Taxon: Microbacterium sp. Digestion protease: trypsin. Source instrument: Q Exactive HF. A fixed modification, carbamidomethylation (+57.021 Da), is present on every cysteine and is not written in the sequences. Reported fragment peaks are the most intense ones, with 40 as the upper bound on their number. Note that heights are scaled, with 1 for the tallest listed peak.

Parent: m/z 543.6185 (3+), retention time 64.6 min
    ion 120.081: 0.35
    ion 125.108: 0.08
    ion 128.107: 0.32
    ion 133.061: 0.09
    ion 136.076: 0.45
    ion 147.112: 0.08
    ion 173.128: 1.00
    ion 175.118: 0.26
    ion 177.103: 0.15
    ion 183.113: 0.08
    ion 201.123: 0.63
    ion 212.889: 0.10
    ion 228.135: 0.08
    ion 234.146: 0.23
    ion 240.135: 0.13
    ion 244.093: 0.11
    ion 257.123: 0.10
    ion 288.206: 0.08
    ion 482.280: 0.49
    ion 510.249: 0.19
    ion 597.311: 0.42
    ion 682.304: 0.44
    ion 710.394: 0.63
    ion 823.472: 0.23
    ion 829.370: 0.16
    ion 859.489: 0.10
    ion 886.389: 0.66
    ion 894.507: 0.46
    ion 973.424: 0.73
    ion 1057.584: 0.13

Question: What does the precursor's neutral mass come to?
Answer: Neutral mass: 1627.834 Da; formula: (m/z − 1.00728) × 3.

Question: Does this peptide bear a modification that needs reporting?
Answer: No, nothing to report.

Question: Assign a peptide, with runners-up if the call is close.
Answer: VTDQQYAILDGHLR
Reliability: high, 99%

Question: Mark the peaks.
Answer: 136.076 [Imm-Y], 173.128 [a2], 175.118 [y1], 183.113 [b2-H2O], 201.123 [b2], 244.093 [int. DQ], 257.123 [int. QQ], 288.206 [y2], 482.280 [y4], 597.311 [y5], 710.394 [y6], 823.472 [y7], 894.507 [y8], 1057.584 [y9]
Likely also present: LSGFGDFESK, 2+, precursor 543.76. Ions: 147.112 [y1], 234.146 [y2], 682.304 [y6], 829.370 [y7], 886.389 [y8], 973.424 [y9]